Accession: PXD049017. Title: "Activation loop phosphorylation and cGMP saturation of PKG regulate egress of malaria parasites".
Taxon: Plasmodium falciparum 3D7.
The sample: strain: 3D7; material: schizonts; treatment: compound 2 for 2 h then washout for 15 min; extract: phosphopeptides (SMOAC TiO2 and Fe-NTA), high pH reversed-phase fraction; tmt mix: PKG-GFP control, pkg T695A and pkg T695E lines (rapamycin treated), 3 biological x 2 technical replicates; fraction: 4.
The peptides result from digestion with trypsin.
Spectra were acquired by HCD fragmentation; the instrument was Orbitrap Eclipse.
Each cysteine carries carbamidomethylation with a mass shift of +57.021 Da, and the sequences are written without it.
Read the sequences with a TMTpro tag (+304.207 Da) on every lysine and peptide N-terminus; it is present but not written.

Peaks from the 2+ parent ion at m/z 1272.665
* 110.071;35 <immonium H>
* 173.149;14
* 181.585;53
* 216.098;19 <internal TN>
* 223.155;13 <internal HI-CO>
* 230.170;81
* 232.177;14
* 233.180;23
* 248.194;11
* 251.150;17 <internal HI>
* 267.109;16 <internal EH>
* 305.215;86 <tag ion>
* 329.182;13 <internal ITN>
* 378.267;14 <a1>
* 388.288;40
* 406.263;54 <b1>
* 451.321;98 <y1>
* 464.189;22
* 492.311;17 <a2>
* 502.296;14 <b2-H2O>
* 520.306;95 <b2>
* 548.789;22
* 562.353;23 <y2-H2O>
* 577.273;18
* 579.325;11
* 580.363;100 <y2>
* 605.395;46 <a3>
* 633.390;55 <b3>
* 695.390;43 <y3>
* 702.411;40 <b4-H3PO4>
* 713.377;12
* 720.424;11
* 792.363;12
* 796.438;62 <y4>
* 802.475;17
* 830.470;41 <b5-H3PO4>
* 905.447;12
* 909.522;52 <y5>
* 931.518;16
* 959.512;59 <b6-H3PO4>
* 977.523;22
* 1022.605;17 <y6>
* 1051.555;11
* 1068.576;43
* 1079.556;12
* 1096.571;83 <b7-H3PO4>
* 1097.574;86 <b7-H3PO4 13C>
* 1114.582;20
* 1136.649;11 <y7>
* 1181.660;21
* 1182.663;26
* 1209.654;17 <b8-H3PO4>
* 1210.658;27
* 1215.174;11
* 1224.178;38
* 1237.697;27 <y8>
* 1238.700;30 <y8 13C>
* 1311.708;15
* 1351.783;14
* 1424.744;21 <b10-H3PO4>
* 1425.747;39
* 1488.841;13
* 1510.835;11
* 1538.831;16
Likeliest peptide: TNIS[Phospho]QEHITNILTDEK, more likely than not, 65%; else TNISQEHIT[Phospho]NILTDEK, less likely, 30%
Protein match: Coatomer alpha subunit, putative (PF3D7_0606700, C6KSR5); Protein positions: 1130-1145; Protein's organism: Plasmodium falciparum; Neutral mass: 2543.315 Da